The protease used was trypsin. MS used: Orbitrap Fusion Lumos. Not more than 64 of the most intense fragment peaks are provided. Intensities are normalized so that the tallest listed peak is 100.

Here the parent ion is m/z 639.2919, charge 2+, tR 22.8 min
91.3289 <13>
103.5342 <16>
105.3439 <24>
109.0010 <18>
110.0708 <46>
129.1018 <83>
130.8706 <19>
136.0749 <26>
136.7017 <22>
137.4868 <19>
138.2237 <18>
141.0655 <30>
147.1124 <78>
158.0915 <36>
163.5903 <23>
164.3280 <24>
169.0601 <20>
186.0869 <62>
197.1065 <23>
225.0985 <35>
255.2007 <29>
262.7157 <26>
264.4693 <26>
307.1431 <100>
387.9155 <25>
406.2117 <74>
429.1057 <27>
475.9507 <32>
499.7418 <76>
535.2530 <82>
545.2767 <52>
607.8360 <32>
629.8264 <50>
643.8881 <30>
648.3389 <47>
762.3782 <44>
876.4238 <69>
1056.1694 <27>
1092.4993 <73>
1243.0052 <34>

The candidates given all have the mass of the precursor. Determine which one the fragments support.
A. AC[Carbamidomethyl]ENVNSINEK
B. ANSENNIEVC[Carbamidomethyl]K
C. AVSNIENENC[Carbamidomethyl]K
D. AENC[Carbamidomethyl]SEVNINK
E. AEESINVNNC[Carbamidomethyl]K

B, that is, ANSENNIEVC[Carbamidomethyl]K.

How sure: almost certain, 99%
Identified fragments:
y1-H2O	129.1018
y1	147.1124
a2	158.0915
b2-NH3	169.0601
b2	186.0869
y2	307.1431
y3	406.2117
y4	535.2530
y5	648.3389
y6	762.3782
y7	876.4238
y9	1092.4993